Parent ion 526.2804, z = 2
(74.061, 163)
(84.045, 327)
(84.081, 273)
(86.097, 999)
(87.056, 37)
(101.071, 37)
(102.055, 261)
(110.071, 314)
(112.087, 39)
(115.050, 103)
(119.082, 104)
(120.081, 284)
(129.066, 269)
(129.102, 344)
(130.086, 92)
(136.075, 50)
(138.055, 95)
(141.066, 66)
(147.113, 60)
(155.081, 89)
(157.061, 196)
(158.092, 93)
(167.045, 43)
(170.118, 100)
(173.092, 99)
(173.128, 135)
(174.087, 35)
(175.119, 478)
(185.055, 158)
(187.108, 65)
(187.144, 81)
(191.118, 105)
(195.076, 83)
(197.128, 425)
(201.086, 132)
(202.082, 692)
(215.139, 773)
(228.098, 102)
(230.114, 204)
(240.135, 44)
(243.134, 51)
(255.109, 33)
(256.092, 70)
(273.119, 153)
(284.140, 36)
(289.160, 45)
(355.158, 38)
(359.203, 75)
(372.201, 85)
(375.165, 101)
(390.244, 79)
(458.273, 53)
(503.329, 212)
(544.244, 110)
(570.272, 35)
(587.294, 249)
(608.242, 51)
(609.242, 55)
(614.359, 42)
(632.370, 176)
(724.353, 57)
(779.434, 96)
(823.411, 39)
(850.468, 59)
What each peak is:
175.119 y1 +R
390.244 y3 +SK
503.329 y4 +I
632.370 y5 +E
779.434 y6 +F
850.468 y7 +A
202.082 b2 +SN
273.119 b3 +A
158.092 y1-NH3
614.359 y5-H2O
185.055 b2-NH3
255.109 b3-H2O
256.092 b3-NH3
174.087 a2
84.045 imm E-H2O
84.081 imm K-NH3
86.097 imm L/I
87.056 imm N
102.055 imm E
112.087 imm R-NH3
120.081 imm F
Sequence: SNAFEISKR
Conf.: firm
Other possibilities: n/a
PTMs: none
Organism: Priestia megaterium

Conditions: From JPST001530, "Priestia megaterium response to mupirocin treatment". Sample source (organism): Priestia megaterium NBRC 15308 = ATCC 14581. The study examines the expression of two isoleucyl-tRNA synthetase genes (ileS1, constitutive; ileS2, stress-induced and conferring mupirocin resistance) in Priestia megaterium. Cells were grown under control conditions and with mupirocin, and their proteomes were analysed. Sample conditions: strain: NBRC 15308 (ATCC 14581). Proteins were subjected to digestion with trypsin. Instrument used: Q Exactive.